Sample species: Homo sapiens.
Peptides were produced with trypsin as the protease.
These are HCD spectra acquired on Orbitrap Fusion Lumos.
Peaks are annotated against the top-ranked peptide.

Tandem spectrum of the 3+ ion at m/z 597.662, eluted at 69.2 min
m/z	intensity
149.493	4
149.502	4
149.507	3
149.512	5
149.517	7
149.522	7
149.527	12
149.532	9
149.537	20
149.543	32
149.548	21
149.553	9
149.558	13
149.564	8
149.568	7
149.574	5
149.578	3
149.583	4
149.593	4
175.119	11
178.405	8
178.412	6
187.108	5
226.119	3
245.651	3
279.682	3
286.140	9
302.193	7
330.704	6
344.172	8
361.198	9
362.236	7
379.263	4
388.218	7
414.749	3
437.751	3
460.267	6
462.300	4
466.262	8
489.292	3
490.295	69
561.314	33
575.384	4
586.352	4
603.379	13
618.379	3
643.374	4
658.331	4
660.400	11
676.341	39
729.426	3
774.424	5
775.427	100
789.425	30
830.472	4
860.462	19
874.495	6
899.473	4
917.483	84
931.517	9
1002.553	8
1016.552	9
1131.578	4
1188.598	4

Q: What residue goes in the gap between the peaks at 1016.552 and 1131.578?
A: Gap 115.026: aspartate (D), residue mass 115.027.

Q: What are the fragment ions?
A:
175.119,y1
361.198,y2
460.267,y3
561.314,y4
676.341,y5
789.425,y6
860.462,y7
917.483,y8
1016.552,y9
1131.578,y10
1188.598,y11
362.236,b1
490.295,b2
603.379,b3
660.400,b4
775.427,b5
874.495,b6
931.517,b7
1002.553,b8
344.172,y2-NH3
658.331,y5-H2O
899.473,y8-H2O
586.352,b3-NH3
643.374,b4-NH3
462.300,a2
575.384,a3
286.140,LGD internal

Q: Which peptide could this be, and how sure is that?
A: (+304.21)-GQLGDVGALDTVWR - very high

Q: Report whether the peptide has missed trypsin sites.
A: There are none.

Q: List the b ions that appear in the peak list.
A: b1, b2, b3, b4, b5, b6, b7 and b8.

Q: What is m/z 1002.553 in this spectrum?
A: m/z 1002.553 is identified as b8, representing the first 8 residues (GQLGDVGA), charge 1+.